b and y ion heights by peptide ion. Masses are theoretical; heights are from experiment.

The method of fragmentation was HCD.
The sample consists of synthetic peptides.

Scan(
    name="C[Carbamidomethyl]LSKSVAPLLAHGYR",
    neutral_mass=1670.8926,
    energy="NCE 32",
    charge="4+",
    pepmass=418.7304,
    mzs=[175.119, 245.128, 266.635, 274.122, 288.644, 302.154, 309.512, 338.178, 338.182, 358.696, 361.154, 373.697, 395.204, 415.238, 422.223, 437.923, 463.764, 466.933, 478.765, 489.249, 499.283, 532.263, 570.826, 576.281, 592.333, 603.300, 675.349, 716.384, 746.387, 829.468, 843.439, 926.521, 956.523, 997.558],
    intensities=[223, 28, 417, 226, 32, 252, 475, 81, 81, 372, 149, 11, 586, 357, 42, 11, 892, 21, 17, 67, 204, 686, 71, 110, 41, 963, 68, 1000, 40, 345, 18, 139, 28, 33],
    ion=["y1", "b4²⁺", "y4²⁺", "b2", "b5²⁺", "y5²⁺", "y8³⁺", "b6²⁺", "y2", "y6²⁺", "b3", "b7²⁺", "y3", "y7²⁺", "b8²⁺", "y12³⁺", "y8²⁺", "y13³⁺", "b9²⁺", "b4", "y9²⁺", "y4", "b11²⁺", "b5", "y11²⁺", "y5", "b6", "y6", "b7", "y7", "b8", "y8", "b9", "y9"]
)

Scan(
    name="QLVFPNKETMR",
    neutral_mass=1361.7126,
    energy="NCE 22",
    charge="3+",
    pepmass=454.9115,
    mzs=[175.119, 242.150, 306.159, 332.676, 389.697, 407.207, 438.224, 511.758, 536.250, 561.292, 617.834, 664.345, 778.388, 875.440],
    intensities=[12, 46, 11, 13, 45, 65, 1000, 675, 107, 365, 70, 31, 26, 47],
    ion=["y1", "b2", "y2", "y5²⁺", "y6²⁺", "y3", "y7²⁺", "y8²⁺", "y4", "y9²⁺", "y10²⁺", "y5", "y6", "y7"]
)

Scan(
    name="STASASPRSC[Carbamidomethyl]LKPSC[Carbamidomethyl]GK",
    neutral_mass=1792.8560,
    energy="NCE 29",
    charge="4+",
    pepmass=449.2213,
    mzs=[147.113, 189.087, 204.134, 226.120, 260.124, 274.628, 364.165, 423.209, 430.553, 451.197, 459.564, 483.243, 512.254, 535.933, 548.250, 569.615, 623.814, 645.326, 676.345, 688.842, 715.856, 724.361, 767.877, 803.395],
    intensities=[119, 234, 27, 32, 28, 79, 60, 29, 39, 74, 61, 164, 716, 1000, 648, 52, 116, 254, 53, 367, 65, 552, 429, 39],
    ion=["y1", "b2", "y2", "y6³⁺", "b3", "y5²⁺", "y3", "b9²⁺", "y11³⁺", "y4", "y12³⁺", "y13³⁺", "y14³⁺", "y15³⁺", "y5", "y16³⁺", "b12²⁺", "y11²⁺", "y6", "y12²⁺", "b14²⁺", "y13²⁺", "y14²⁺", "y15²⁺"]
)

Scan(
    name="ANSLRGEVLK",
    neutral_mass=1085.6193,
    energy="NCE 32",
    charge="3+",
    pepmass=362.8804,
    mzs=[147.113, 186.087, 260.197, 273.119, 351.219, 359.265, 407.761, 451.277, 508.298, 542.305, 545.329, 701.430, 814.515, 901.547],
    intensities=[1000, 168, 336, 13, 68, 77, 66, 267, 162, 9, 67, 13, 9, 14],
    ion=["y1", "b2", "y2", "b3", "y6²⁺", "y3", "y7²⁺", "y8²⁺", "y9²⁺", "b5", "y5", "y6", "y7", "y8"]
)

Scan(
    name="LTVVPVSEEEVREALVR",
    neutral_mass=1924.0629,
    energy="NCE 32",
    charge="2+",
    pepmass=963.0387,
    mzs=[175.119, 215.139, 274.187, 314.207, 387.271, 413.276, 458.309, 486.285, 510.329, 550.807, 587.351, 658.844, 756.904, 806.439, 842.521, 855.973, 906.497, 971.563, 1083.557, 1100.606, 1229.648, 1316.680, 1338.726, 1467.769, 1512.802, 1538.806, 1611.870, 1651.890, 1750.958],
    intensities=[906, 361, 55, 374, 60, 165, 361, 92, 27, 231, 132, 63, 1000, 246, 154, 171, 104, 72, 86, 39, 32, 79, 110, 83, 480, 27, 34, 55, 190],
    ion=["y1", "b2", "y2", "b3", "y3", "b4", "y4", "y8²⁺", "b5", "y9²⁺", "y5", "y11²⁺", "y13²⁺", "y14²⁺", "y7", "y15²⁺", "y16²⁺", "y8", "b10", "y9", "y10", "y11", "b12", "b13", "y13", "b14", "y14", "b15", "b16"]
)

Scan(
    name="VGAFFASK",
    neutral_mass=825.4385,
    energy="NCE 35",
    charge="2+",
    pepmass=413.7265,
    mzs=[147.113, 157.097, 228.134, 234.145, 300.163, 305.182, 452.250, 599.319, 670.356, 727.377],
    intensities=[1000, 618, 228, 376, 151, 455, 449, 271, 202, 936],
    ion=["y1", "b2", "b3", "y2", "y5²⁺", "y3", "y4", "y5", "y6", "y7"]
)

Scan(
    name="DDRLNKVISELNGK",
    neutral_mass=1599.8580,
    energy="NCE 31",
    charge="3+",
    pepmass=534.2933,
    mzs=[147.113, 204.134, 318.177, 371.696, 380.714, 387.162, 421.230, 430.248, 431.261, 477.772, 500.246, 560.304, 614.289, 647.336, 742.384, 760.420, 841.453, 859.488],
    intensities=[808, 207, 193, 109, 70, 58, 870, 45, 207, 164, 119, 158, 326, 1000, 599, 829, 126, 272],
    ion=["y1", "y2", "y3", "b6²⁺", "y7²⁺", "b3", "b7²⁺", "y8²⁺", "y4", "b8²⁺", "b4", "y5", "b5", "y6", "b6", "y7", "b7", "y8"]
)